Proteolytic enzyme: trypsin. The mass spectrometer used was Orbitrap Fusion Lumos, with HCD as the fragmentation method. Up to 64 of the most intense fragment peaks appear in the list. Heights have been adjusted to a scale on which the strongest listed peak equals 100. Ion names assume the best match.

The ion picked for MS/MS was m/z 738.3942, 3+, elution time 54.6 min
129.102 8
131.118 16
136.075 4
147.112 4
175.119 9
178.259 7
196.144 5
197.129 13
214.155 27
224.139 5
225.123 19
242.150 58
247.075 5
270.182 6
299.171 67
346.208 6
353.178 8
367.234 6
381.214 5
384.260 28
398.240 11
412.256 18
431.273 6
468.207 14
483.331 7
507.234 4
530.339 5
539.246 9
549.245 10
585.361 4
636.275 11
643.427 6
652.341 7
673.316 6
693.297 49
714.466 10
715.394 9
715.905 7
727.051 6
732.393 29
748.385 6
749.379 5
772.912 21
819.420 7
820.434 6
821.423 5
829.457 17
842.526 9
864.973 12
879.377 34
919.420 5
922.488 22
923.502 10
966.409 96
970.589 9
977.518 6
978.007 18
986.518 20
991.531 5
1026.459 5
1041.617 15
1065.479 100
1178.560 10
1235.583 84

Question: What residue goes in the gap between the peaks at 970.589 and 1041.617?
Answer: Difference 71.028, in line with alanine (A) (residue mass 71.037).

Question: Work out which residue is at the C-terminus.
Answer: Arginine (R)

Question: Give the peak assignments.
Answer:
175.119	y(1)+ +R
431.273	y(3)+ +QK
530.339	y(4)+ +V
643.427	y(5)+ +L
714.466	y(6)+ +A
842.526	y(7)+ +Q
970.589	y(8)+ +Q
1041.617	y(9)+ +A
585.361	y(10)++ +K
715.394	y(12)++ +ME
772.912	y(13)++ +D
829.457	y(14)++ +I
864.973	y(15)++ +A
922.488	y(16)++ +D
986.518	y(17)++ +Q
242.150	b(2)+ +QI
977.518	y(17)-H2O++
978.007	y(17)-NH3++
224.139	b(2)-H2O+
225.123	b(2)-NH3+
353.178	b(3)-NH3+
468.207	b(4)-NH3+
539.246	b(5)-NH3+
1026.459	b(9)-H2O+
214.155	a(2)+
732.393	precursor-H2O+++
412.256	internal QALV

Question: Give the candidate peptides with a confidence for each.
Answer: QIQDAIDMEKAQQALVQKR
Certainty: near certain, 99%
Other candidates: none in contention

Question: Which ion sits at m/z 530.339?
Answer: The ion at m/z 530.339 is y(4)+, corresponding to the last 4 residues (VQKR), charge 1+.

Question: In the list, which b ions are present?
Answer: b2.